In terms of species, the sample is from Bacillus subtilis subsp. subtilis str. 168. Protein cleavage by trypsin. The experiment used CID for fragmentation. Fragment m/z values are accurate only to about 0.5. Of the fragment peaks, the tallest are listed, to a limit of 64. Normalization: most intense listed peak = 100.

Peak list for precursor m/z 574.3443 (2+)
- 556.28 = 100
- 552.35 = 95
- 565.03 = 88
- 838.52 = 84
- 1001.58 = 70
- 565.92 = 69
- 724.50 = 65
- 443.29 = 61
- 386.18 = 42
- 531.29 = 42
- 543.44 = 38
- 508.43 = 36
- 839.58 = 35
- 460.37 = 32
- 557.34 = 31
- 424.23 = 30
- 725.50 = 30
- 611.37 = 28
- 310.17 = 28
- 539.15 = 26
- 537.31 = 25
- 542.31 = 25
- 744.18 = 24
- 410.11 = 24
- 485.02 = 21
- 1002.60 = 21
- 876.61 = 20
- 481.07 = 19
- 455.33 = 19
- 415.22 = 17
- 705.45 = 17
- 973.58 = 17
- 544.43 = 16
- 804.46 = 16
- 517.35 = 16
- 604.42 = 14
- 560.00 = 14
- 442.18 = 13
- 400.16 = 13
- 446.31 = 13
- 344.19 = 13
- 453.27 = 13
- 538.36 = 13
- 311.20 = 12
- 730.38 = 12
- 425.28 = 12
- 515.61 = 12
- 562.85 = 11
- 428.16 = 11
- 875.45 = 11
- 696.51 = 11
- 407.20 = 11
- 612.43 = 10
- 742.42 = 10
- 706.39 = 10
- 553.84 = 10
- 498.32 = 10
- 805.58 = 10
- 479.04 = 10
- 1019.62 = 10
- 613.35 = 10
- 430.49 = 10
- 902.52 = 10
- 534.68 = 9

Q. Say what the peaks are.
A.
ion	m/z
precursor-H2O²⁺	565.03
b7	838.52
b8	1001.58
b6	724.50
b7+i	839.58
y7²⁺	460.37
y3	424.23
b6+i	725.50
b5	611.37
y2	310.17
y4	537.31
b8+i	1002.60
y3+i	425.28
y3-NH3	407.20
b5+i	612.43
b4	498.32
y7-NH3	902.52

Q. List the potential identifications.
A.
1. VERLLINYK (99%)

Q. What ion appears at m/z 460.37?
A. You are looking at y7²⁺ at m/z 460.37, which corresponds to the last 7 residues (RLLINYK), charge 2+.

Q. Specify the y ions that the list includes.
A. y2, y3, y4 and y7.

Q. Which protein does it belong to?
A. Uncharacterized N-acetyltransferase YlbP (ylbP, O34468), residues 4 to 12.

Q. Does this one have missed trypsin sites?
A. Cleavage did not occur after R3; the total is 1.